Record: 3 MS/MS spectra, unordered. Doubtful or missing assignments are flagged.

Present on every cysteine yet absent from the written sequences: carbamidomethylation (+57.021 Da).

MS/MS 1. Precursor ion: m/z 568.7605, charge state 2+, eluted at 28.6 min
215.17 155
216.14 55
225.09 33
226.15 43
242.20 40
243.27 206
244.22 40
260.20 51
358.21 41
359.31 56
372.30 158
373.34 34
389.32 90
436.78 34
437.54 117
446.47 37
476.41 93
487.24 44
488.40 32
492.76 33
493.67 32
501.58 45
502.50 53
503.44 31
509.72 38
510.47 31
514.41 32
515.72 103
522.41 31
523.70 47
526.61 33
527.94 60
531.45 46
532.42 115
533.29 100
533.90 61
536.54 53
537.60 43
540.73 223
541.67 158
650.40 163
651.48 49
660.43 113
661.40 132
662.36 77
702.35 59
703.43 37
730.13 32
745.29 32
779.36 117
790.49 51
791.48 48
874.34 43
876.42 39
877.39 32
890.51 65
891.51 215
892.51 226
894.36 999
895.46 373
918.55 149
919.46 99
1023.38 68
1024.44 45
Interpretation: LEDECTELK (0.99)
Peak assignments:
- a2, 215.17
- b2-H2O, 225.09
- y2-H2O, 242.20
- b2, 243.27
- y2, 260.20
- b3, 358.21
- y3-NH3, 372.30
- y3-NH3 M+1, 373.34
- y3, 389.32
- b4, 487.24
- y5, 650.40
- y5 M+1, 651.48
- y6, 779.36
- y7-H2O, 876.42
- y7, 894.36
- y7 M+1, 895.46
- y8, 1023.38
- y8 M+1, 1024.44

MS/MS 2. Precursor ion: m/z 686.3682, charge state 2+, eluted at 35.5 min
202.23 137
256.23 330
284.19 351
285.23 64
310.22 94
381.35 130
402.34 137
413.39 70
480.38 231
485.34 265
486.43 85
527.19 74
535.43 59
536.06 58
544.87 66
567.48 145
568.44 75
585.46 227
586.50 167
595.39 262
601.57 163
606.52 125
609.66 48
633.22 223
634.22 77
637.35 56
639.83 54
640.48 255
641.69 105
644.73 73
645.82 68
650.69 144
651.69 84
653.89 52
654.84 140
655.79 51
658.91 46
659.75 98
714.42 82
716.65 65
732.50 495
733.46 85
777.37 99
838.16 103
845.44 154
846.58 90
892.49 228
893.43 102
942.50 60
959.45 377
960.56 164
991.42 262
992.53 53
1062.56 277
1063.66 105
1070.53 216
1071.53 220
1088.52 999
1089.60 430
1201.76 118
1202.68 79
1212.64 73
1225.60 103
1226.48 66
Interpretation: not identified

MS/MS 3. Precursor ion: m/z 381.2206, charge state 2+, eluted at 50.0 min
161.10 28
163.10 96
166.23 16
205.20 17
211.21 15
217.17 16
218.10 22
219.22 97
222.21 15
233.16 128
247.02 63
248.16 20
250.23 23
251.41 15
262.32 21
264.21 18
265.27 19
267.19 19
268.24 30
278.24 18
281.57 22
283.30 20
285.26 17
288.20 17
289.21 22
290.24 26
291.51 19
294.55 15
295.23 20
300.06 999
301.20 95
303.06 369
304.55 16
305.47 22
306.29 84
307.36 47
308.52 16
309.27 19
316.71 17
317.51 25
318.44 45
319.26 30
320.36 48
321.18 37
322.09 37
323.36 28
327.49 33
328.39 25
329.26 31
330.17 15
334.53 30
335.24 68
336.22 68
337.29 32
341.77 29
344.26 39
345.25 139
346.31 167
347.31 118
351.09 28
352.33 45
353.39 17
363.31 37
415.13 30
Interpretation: no reliable match

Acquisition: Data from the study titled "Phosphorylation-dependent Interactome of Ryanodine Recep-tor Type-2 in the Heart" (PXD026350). Sample source (organism): Mus musculus. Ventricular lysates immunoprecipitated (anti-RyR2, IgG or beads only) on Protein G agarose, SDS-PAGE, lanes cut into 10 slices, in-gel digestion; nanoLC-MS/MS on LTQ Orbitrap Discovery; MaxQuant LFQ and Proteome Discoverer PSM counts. Sample conditions: material: heart ventricle lysate; treatment: no antibody (beads only). Cleaved with trypsin. The spectra come from LTQ Orbitrap Discovery, and fragmentation was by CID. Low-resolution MS/MS; allow 0.5 m/z on fragment masses.